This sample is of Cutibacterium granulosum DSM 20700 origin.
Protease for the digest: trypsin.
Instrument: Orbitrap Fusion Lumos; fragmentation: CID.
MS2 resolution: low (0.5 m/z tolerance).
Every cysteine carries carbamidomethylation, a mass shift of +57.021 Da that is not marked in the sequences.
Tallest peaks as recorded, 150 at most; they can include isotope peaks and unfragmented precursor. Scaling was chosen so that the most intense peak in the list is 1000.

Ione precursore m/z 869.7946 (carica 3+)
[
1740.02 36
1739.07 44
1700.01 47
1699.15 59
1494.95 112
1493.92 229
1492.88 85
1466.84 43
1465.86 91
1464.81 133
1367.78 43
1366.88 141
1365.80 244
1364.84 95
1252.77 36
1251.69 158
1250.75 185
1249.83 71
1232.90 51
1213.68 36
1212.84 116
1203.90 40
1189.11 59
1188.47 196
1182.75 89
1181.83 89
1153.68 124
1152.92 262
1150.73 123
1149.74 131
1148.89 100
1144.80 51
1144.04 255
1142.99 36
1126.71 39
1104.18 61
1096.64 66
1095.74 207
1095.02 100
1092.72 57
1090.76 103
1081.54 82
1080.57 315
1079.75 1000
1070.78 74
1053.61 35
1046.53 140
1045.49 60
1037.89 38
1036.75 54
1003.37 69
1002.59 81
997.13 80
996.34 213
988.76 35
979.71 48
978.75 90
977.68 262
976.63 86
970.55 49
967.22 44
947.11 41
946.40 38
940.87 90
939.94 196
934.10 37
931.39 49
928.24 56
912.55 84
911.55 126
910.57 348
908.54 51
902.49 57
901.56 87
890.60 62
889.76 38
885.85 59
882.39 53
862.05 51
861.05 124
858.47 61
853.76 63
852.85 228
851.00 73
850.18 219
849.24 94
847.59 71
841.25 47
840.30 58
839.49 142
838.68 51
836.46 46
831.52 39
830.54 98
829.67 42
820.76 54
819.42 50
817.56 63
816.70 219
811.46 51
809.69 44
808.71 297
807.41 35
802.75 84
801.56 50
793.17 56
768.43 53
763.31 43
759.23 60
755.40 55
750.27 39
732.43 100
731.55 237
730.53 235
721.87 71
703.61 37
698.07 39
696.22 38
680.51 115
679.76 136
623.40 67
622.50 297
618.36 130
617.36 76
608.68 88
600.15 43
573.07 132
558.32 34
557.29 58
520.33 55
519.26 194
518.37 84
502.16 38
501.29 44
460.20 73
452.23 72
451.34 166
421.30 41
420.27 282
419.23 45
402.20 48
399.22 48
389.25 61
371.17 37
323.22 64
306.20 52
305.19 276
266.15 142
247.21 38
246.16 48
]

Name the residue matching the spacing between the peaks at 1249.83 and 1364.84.
Taking the difference yields 115.01, in agreement with aspartate (D), residue mass 115.03.

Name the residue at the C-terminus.
Lysine, symbol K.

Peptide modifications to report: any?
No reportable modification.

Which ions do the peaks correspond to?
y3: 305.19
b3: 323.22
y4: 419.23
b7 2+: 420.27
b4: 451.34
y5: 518.37
b10 2+: 573.07
y6: 617.36
b11 2+: 622.50
y7 or b13 2+: 730.53
b15 2+: 816.70
y8: 829.67
b7: 839.49
b7 13C: 840.30
b8: 910.57
b8 13C: 911.55
b17 2+: 939.94
y9: 976.63
b18 2+: 996.34
b20 2+: 1095.02
y11: 1148.89
y12: 1249.83
y13: 1364.84

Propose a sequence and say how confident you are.
GKHKPQYAPHVDTGDFVIVVNASK (0.99)